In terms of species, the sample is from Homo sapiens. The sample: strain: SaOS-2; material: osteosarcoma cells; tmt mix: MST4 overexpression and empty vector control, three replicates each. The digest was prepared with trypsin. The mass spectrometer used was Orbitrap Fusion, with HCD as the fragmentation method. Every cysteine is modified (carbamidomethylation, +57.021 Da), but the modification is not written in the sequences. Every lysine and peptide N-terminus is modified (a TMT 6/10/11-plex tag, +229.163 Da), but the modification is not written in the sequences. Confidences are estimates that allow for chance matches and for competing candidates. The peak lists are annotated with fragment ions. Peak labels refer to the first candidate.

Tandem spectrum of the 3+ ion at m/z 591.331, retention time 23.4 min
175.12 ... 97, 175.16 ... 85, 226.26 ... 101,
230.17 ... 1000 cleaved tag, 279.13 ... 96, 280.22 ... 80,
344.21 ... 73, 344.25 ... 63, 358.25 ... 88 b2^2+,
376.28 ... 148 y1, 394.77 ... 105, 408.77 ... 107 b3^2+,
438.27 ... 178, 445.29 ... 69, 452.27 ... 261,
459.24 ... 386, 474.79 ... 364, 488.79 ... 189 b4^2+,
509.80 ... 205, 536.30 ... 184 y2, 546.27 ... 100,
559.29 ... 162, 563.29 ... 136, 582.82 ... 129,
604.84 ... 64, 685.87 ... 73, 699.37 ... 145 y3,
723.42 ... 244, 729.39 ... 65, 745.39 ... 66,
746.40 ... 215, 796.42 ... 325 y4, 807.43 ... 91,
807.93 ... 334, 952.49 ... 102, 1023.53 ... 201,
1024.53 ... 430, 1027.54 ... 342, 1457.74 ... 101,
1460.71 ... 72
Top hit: KQTCPYCK
Reliability: 99%
Modifications: only the fixed ones | Formula: C69[13C]12H133N16[15N]3O20S2 | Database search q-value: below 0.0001 | Stretches of unproven order: K1-Q2